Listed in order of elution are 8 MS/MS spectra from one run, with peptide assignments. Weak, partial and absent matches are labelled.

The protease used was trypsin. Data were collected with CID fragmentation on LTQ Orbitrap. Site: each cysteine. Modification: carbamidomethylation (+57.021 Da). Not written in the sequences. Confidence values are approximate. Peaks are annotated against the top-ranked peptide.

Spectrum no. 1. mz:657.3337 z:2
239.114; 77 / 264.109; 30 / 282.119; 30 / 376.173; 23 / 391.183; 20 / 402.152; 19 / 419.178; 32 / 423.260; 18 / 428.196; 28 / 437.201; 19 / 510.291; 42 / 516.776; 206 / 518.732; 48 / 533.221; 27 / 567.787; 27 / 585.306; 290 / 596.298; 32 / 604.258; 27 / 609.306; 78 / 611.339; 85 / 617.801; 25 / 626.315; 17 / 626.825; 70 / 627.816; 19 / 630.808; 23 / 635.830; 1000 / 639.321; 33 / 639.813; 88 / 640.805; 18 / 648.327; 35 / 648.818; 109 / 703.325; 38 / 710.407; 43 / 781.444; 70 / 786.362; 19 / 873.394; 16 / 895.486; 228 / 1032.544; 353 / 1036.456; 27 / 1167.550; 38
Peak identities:
m/z 423.26: y3
m/z 510.29: y4
m/z 611.34: y5
m/z 710.41: y6
m/z 781.44: y7
m/z 895.49: y8
m/z 1032.54: y9
m/z 516.78: y9(2+)
m/z 585.31: y10(2+)
m/z 282.12: b2
m/z 419.18: b3
m/z 533.22: b4
m/z 604.26: b5
m/z 703.33: b6
m/z 1167.55: b10
m/z 264.11: b2-H2O
m/z 786.36: b7-H2O
m/z 873.39: b8-H2O
m/z 437.20: b8-H2O(2+)
m/z 1036.46: b9-H2O
m/z 518.73: b9-H2O(2+)
m/z 391.18: a3
m/z 648.33: parent-H2O(2+)
m/z 648.82: parent-NH3(2+)
Suggested sequence: (+43.01)-THHNAVTSYLK
Estimated confidence: likely, 75%
Also possible: -

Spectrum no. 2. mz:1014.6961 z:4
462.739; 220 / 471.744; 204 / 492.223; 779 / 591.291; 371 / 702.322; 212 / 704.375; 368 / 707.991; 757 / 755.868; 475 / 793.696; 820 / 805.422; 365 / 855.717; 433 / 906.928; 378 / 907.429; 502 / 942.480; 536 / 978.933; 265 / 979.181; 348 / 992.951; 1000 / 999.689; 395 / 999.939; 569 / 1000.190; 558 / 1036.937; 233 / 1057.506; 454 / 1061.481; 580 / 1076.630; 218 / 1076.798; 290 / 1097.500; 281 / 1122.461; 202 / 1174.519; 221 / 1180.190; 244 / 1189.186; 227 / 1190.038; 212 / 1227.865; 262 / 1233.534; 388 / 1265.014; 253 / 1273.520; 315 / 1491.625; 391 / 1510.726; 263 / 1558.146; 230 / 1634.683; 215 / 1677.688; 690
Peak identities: -
Suggested sequence: unidentified

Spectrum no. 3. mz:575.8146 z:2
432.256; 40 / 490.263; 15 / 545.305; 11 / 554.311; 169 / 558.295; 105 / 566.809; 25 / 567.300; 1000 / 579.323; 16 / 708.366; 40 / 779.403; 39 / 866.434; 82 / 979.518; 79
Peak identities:
m/z 779.40: y6
m/z 866.43: y7
m/z 979.52: y8
m/z 490.26: y8(2+)
m/z 566.81: parent-H2O(2+)
m/z 567.30: parent-NH3(2+)
Suggested sequence: (+43.01)-KLSQESFLR
Estimated confidence: long shot, 30%
Also possible: K(+43.01)LSQESFLR [long shot, 5%]

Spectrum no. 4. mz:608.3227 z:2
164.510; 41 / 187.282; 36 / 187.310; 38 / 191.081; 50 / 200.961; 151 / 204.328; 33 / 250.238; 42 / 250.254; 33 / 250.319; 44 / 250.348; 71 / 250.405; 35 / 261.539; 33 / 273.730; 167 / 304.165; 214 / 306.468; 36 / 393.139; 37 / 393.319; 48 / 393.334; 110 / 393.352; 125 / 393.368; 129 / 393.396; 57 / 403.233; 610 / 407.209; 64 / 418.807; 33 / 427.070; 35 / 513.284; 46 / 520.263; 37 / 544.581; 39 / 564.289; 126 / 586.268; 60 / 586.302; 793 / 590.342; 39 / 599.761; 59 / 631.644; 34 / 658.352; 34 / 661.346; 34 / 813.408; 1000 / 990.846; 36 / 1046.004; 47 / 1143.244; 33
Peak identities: -
Suggested sequence: unidentified

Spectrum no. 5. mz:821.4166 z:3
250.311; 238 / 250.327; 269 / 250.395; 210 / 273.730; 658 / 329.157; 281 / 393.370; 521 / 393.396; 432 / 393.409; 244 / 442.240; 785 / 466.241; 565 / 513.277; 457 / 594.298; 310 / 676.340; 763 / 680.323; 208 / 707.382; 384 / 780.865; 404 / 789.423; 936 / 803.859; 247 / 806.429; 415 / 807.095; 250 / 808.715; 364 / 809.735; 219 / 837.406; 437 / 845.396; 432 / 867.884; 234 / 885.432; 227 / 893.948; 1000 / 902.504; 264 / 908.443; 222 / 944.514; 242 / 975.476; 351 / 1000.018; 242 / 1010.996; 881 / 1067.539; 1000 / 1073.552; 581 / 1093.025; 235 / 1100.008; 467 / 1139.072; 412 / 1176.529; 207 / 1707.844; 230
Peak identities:
m/z 329.16: y3
m/z 442.24: y4
m/z 513.28: y5
m/z 676.34: y6
m/z 789.42: y7
m/z 902.50: y8
m/z 1000.02: y18(2+)
m/z 1073.55: y19(2+)
m/z 1139.07: y20(2+)
m/z 680.32: b12(2+)
m/z 780.87: b14(2+)
m/z 837.41: b15(2+)
m/z 893.95: b16(2+)
m/z 975.48: b17(2+)
m/z 1011.00: b18(2+)
m/z 1067.54: b19(2+)
m/z 885.43: b16-NH3(2+)
Suggested sequence: NAMFVPHYTLNANSIIYALN(-17.03)GR
Estimated confidence: toss-up, 40%
Also possible: -

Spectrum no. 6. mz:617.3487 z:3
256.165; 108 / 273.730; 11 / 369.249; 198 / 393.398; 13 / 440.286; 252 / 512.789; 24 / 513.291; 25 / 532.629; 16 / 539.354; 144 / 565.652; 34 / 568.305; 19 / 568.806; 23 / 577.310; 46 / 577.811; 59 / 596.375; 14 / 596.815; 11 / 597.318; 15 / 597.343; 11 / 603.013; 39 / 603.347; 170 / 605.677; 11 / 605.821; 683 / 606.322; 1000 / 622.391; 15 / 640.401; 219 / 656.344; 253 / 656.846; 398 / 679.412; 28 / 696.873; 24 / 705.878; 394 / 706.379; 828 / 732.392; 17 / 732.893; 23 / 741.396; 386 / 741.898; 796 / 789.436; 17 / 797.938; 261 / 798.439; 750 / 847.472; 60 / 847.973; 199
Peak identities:
m/z 512.79: y8(2+)
m/z 577.31: y9(2+)
m/z 605.82: y10(2+)
m/z 656.34: y11(2+)
m/z 705.88: y12(2+)
m/z 741.40: y13(2+)
m/z 797.94: y14(2+)
m/z 847.47: y15(2+)
m/z 256.17: b2
m/z 369.25: b3
m/z 440.29: b4
m/z 539.35: b5
m/z 640.40: b6
m/z 596.82: y10-H2O(2+)
m/z 696.87: y12-H2O(2+)
m/z 732.39: y13-H2O(2+)
m/z 622.39: b6-H2O
m/z 679.41: b7-H2O
m/z 513.29: y8(2+)+i
m/z 577.81: y9(2+)+i
m/z 597.32: y10-H2O(2+)+i
m/z 606.32: y10(2+)+i
m/z 656.85: y11(2+)+i
m/z 732.89: y13-H2O(2+)+i
Suggested sequence: (+43.01)-LVLAVTGEPFLVHFHK
Estimated confidence: very likely, 85%
Also possible: -

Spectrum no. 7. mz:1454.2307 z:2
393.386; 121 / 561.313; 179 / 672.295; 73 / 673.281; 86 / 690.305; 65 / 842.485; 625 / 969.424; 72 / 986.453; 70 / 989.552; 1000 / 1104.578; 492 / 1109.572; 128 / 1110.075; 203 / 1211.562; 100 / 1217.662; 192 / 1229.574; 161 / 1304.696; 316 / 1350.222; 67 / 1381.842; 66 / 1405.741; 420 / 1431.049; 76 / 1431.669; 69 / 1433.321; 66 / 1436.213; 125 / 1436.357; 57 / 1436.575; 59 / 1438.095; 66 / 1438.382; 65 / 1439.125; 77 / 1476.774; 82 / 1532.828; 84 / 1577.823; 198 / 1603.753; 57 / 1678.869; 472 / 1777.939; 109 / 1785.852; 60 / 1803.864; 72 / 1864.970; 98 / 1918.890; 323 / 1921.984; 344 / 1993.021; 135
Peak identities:
m/z 561.31: y4
m/z 842.49: y7
m/z 989.55: y8
m/z 1104.58: y9
m/z 1217.66: y10
m/z 1304.70: y11
m/z 1405.74: y12
m/z 1476.77: y13
m/z 1577.82: y14
m/z 1678.87: y15
m/z 1777.94: y16
m/z 1864.97: y17
m/z 1921.98: y18
m/z 1993.02: y19
m/z 1109.57: y21(2+)
m/z 690.31: b6
m/z 986.45: b9
m/z 1229.57: b12
m/z 1431.67: b14
m/z 1603.75: b16
m/z 1803.86: b18
m/z 1918.89: b19
m/z 672.30: b6-H2O
m/z 673.28: b6-NH3
m/z 969.42: b9-NH3
m/z 1211.56: b12-H2O
m/z 1785.85: b18-H2O
m/z 1110.08: y21(2+)+i
Suggested sequence: SPDIYNPQAGSVTTATSLDFPALSWLR
Estimated confidence: near certain, 99%
Also possible: -

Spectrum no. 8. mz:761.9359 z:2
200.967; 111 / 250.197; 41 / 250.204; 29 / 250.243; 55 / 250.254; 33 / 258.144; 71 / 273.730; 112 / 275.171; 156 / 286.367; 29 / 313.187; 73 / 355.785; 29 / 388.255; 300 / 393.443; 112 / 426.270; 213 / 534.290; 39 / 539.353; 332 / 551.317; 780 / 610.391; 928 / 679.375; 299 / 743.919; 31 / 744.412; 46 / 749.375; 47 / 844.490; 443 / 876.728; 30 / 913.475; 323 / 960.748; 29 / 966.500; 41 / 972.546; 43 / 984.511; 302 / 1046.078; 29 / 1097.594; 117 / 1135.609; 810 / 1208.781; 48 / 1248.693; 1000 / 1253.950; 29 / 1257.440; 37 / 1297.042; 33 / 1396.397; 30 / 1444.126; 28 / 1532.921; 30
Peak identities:
m/z 275.17: y2
m/z 388.26: y3
m/z 551.32: y4
m/z 679.38: y5
m/z 913.48: y7
m/z 984.51: y8
m/z 1097.59: y9
m/z 313.19: b3
m/z 426.27: b4
m/z 539.35: b5
m/z 610.39: b6
m/z 844.49: b8
m/z 972.55: b9
m/z 1135.61: b10
m/z 1248.69: b11
m/z 258.14: y2-NH3
m/z 534.29: y4-NH3
m/z 749.38: y6-NH3
m/z 966.50: y8-H2O
Suggested sequence: (+43.01)-GLVLIAFSQYLQK
Estimated confidence: very likely, 90%
Also possible: -